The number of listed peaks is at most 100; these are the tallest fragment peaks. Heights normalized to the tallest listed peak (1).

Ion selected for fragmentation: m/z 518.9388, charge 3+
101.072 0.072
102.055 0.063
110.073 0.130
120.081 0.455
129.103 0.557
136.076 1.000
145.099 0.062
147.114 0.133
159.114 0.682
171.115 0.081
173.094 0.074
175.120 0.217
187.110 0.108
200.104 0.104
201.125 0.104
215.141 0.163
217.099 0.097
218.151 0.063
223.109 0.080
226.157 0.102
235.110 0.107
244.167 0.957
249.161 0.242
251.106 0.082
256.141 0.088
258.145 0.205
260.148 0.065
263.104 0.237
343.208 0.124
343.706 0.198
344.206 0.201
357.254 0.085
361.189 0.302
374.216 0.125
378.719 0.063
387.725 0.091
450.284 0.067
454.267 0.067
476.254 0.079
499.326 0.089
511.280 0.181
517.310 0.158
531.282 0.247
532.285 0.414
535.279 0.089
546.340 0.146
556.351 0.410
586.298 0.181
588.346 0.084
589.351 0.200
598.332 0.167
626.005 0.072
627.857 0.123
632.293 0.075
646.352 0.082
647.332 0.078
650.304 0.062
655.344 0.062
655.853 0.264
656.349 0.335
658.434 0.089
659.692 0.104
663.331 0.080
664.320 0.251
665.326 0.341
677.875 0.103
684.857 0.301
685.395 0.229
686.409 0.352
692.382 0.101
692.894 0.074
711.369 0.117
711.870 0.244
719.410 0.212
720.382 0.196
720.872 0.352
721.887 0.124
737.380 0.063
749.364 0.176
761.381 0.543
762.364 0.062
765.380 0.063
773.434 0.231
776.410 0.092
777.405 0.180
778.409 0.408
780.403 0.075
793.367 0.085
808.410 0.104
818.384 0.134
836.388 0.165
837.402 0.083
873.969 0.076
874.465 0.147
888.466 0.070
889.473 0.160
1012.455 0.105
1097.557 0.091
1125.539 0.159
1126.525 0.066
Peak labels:
* 147.114 = y1 +K
* 244.167 = y2 +P
* 357.254 = y3 +L
* 499.326 = y5 +AA
* 556.351 = y6 +G
* 719.410 = y7 +Y
* 1097.557 = y10 +QYS
* 684.857 = y12^2+ +DR
* 187.110 = b2 +SV
* 586.298 = b5 +DRQ
* 749.364 = b6 +Y
* 836.388 = b7 +S
* 129.103 = y1-18
* 226.157 = y2-18
* 476.254 = y9-18^2+
* 818.384 = b7-18
* 647.332 = b12-18^2+
* 159.114 = a2
* 200.104 = int(GAA)
* 101.072 = imm(Q)
* 136.076 = imm(Y)
Peptide: SVDRQYSYGAALPK
Confidence: 99%
Modified residues: none
Precursor mass error: +6.9 ppm
Bonds covered: 10 of 13
Protein: Glycosyltransferase RgtA/B/C/D-like domain-containing protein (DEACI_0191, A0A8S0Y1K5)
Measured neutral mass: 1553.795 Da
Residues the ladder does not order: S1-V2, D3-R4

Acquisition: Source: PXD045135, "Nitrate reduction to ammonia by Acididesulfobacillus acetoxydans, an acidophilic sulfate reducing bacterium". The analysed material came from Acididesulfobacillus acetoxydans. Experimental condition: strain: DSM 29876; material: cells; medium: anoxic basal medium with glycerol and yeast extract; time: mid-exponential phase; treatment: sulfate as electron acceptor (20 mM sulfate). Proteins were cut into peptides with trypsin. Acquisition details: instrument Orbitrap Exploris 480, fragmentation HCD.